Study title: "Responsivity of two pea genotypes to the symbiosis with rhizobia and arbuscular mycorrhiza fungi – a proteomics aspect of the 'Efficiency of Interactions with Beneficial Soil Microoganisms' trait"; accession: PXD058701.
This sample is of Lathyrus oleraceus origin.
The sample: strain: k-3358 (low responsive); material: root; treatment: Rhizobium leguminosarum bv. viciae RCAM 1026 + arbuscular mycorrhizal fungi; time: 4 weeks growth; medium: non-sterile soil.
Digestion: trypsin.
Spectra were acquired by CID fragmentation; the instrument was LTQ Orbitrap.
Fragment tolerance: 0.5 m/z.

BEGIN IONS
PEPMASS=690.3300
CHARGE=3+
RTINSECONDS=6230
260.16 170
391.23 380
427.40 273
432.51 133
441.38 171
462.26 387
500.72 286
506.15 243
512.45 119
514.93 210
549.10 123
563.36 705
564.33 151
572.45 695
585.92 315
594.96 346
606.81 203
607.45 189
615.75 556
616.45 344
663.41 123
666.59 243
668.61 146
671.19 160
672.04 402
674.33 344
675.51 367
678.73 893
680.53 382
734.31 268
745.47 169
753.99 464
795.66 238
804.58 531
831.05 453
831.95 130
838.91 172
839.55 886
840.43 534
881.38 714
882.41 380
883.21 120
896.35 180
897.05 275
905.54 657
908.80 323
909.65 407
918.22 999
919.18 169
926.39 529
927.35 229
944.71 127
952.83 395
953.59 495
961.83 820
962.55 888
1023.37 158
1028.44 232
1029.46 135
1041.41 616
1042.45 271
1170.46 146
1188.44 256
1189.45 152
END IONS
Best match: FSADKNAFFDSFETAMIK
Match probability: 0.99
Could also be: n/a
PTMs: none
Chemical formula: C95H137N21O29S
Mass error: +3.4 ppm
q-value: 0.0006
Observed mass: 2067.968 Da
Residues whose order the peaks leave open: F1-S2, A3-K5, F12-E13, I17-K18
Identified fragments: [(260.16, "y2+"), (391.23, "y3+"), (441.38, "b8++"), (462.26, "y4+"), (512.45, "y9-H2O++"), (514.93, "b9++"), (549.10, "b5+"), (563.36, "y5+"), (564.33, "y5+ isotope"), (572.45, "b10++"), (594.96, "y10++"), (615.75, "b11++"), (663.41, "b6+"), (668.61, "y11++"), (734.31, "b7+"), (753.99, "b13++"), (804.58, "b14++"), (839.55, "y7+"), (840.43, "y7+ isotope"), (881.38, "b8+"), (896.35, "b16-H2O++"), (905.54, "b16++"), (918.22, "y16++"), (926.39, "y8+"), (927.35, "y8+ isotope"), (961.83, "b17++ or y17++"), (1028.44, "b9+"), (1029.46, "b9+ isotope"), (1041.41, "y9+"), (1042.45, "y9+ isotope"), (1188.44, "y10+"), (1189.45, "y10+ isotope")]